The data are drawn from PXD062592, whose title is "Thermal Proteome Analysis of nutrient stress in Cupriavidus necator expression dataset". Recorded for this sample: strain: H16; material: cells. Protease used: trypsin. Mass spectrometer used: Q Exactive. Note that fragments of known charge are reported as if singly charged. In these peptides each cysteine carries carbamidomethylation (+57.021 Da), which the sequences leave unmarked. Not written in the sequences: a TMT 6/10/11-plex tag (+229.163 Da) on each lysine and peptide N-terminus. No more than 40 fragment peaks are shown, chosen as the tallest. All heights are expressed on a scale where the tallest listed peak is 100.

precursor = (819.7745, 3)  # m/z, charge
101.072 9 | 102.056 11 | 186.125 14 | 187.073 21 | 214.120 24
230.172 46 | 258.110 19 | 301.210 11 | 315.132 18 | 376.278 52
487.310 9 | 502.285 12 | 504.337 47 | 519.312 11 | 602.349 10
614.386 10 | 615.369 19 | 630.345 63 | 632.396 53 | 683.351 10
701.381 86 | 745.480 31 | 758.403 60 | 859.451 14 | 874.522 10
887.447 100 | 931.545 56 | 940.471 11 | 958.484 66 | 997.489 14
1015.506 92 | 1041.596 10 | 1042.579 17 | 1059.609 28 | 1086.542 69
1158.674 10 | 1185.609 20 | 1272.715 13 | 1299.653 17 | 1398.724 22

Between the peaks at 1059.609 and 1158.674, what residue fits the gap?
Observed 99.065, residue mass 99.068, matched to valine (V).

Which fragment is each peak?
y1 +K 376.278; y2 +Q 504.337; y3 +Q 632.396; y4 +I 745.480; y5 +E 874.522; y6 +G 931.545; y7 +Q 1059.609; y8 +V 1158.674; y9 +N 1272.715; b1 +A 301.210; b3 +SN 502.285; b4 +Q 630.345; b5 +A 701.381; b6 +G 758.403; b7 +E 887.447; b8 +A 958.484; b9 +G 1015.506; b10 +A 1086.542; b11 +V 1185.609; b12 +N 1299.653; b13 +V 1398.724; y2-NH3 487.310; y3-H2O 614.386; y3-NH3 615.369; y7-H2O 1041.596; y7-NH3 1042.579; b8-H2O 940.471; b9-H2O 997.489; a4 602.349; a7 859.451; VN-CO internal 186.125; GE internal 187.073; VN internal 214.120; AGE internal 258.110; QGE internal 315.132; Q immonium 101.072; E immonium 102.056; whole tag 230.172

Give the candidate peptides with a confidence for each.
ASNQAGEAGAVNVQGEIQQK, confident, 99%

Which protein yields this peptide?
Fructose-1,6-bisphosphatase class 1 2 (fbp2, P19911), residues 57 to 76.

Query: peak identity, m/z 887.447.
The annotation at m/z 887.447 is b7, which stands for the first 7 residues (ASNQAGE), charge 1+.

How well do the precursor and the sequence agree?
theoretical_mz=819.7748; error=-0.3 ppm.

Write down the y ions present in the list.
y1, y2, y3, y4, y5, y6, y7, y8 and y9.